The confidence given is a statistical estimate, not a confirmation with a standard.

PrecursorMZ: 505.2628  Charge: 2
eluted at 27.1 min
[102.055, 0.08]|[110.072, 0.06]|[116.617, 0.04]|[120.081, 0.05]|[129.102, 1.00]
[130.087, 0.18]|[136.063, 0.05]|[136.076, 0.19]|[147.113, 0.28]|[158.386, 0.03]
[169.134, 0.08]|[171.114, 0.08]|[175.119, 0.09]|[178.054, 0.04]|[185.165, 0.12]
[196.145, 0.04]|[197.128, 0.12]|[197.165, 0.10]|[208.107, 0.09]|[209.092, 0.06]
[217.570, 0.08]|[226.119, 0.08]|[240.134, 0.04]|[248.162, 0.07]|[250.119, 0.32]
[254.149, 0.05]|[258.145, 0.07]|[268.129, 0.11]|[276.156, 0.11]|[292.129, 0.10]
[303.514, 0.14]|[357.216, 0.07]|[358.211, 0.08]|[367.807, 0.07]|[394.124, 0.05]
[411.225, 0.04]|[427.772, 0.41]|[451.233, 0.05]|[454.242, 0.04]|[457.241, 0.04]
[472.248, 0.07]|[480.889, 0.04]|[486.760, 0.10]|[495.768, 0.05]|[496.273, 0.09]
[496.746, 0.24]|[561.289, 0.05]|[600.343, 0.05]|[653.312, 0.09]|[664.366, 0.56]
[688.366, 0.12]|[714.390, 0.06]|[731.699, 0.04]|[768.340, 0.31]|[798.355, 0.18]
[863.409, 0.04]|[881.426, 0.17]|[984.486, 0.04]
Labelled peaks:
y1-H2O	129.102
y6	768.340
y1	147.113
precursor-NH3++	496.746
Imm-Y	136.076
y1-NH3	130.087
y7	881.426
y2	276.156
y5	653.312
Imm-E	102.055
y2-H2O	258.145
b4	472.248
b3	357.216
internal N[Deamidated]DY	394.124
b7	863.409
Best match: KIN[Deamidated]DYVEK (0.99)
PTMs: deamidation on N3; Formula: C45H72N10O16; Bonds covered: 6 of 7; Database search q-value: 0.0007; Order not fixed by the main ion series: Y5-V6

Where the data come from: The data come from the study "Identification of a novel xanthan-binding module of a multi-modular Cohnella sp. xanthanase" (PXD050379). The sample was obtained from Cohnella sp. Recorded for this sample: strain: 56 VKM B-36720; genome: JAZDQE000000000; material: culture supernatant (secretome); extract: in-gel tryptic digest. The enzyme used for digestion was trypsin. The fragmentation method was HCD, and the measurements were made on Q Exactive HF.